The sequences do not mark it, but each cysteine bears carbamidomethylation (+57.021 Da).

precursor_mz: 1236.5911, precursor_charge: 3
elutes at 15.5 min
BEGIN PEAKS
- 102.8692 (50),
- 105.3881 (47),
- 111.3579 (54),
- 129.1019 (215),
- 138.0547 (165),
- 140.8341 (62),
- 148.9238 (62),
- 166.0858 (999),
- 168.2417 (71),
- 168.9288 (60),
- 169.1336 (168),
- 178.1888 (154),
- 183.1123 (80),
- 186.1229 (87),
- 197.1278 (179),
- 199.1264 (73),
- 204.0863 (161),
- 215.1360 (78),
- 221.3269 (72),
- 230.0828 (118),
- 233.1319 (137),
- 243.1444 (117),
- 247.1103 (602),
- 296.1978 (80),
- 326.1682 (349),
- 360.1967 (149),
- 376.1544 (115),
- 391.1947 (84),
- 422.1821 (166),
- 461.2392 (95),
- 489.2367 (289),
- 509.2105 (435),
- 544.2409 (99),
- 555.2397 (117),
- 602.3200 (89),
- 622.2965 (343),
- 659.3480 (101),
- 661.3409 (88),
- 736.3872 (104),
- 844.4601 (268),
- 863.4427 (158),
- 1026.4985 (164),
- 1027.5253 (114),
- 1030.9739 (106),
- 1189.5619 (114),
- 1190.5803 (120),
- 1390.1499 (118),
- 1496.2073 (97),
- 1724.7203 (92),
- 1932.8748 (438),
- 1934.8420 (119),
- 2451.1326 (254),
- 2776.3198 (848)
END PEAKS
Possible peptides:
1) VM[Oxidation]IDNETLPVEYLGGKPLCMNQYYQILSSCR (probable)
Molecular formula: C161H255N41O51S4
Monoisotopic mass: 3706.7503 Da
Mass error: +0.3 ppm
Matched intensity: 52%
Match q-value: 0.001
Measured neutral mass: 3706.751 Da
Order not shown by the fragments: V1-M2, D4-L8, P9-E11, Y12-G15, P17-Q22, Q25-I26, S29-R31
Assignments:
422.1821 → y(3)
509.2105 → y(4)
622.2965 → y(5)
863.4427 → y(7)
1026.4985 → y(8)
1189.5619 → y(9)
1932.8748 → y(15)
1030.9739 → y(16)^2
2451.1326 → y(20)
2776.3198 → y(23)
247.1103 → b(2)
360.1967 → b(3)
183.1123 → b(2)-64
296.1978 → b(3)-64
243.1444 → internal GGK
326.1682 → internal PVE
376.1544 → internal M[Oxidation]ID
391.1947 → internal YLGG
489.2367 → internal PVEY
602.3200 → internal PVEYL

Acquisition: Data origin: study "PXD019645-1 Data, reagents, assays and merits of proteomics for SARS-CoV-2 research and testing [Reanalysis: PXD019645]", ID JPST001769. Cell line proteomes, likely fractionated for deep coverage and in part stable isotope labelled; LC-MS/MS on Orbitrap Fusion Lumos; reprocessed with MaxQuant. Proteins were digested with trypsin. Instrument: Orbitrap Fusion Lumos.